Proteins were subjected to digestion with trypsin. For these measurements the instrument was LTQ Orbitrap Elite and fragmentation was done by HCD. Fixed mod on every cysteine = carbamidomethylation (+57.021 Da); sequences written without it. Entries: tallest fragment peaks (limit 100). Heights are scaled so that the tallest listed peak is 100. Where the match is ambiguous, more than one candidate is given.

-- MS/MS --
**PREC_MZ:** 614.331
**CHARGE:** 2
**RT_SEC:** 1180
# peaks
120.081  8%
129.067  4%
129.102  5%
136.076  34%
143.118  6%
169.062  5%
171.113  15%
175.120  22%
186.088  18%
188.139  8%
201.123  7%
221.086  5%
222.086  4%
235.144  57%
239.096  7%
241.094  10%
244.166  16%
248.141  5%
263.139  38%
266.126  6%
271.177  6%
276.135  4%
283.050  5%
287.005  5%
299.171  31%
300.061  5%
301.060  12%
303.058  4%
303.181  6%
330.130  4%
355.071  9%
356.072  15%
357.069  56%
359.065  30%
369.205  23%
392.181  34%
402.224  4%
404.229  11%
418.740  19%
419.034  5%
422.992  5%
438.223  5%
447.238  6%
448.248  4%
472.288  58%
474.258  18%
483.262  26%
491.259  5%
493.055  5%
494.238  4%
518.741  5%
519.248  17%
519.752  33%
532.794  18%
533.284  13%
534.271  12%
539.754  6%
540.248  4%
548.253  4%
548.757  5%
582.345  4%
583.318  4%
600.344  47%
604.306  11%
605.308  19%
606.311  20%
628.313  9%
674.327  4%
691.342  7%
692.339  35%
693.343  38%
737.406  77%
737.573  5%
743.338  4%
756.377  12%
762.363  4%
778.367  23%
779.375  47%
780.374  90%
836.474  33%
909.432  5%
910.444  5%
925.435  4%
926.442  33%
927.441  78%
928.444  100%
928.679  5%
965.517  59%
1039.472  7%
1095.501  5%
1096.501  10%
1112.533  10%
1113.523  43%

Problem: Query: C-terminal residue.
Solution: Arginine, R.

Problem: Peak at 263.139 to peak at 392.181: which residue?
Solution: A difference of 129.042 is observed; it matches glutamate (E), residue mass 129.043.

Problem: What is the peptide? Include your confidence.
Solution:
#1 YVEVHQPLSR	99%

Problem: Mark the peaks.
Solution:
  136.08 imm(Y)
  175.12 y1
  235.14 a2
  263.14 b2
  369.21 y6^2
  392.18 b3
  418.74 y7^2
  472.29 y4
  474.26 y8-H2O^2
  483.26 y8^2
  494.24 int(EVHQ)
  532.79 y9^2
  583.32 y5-NH3
  600.34 y5
  628.31 b5
  737.41 y6
  756.38 b6
  836.47 y7
  965.52 y8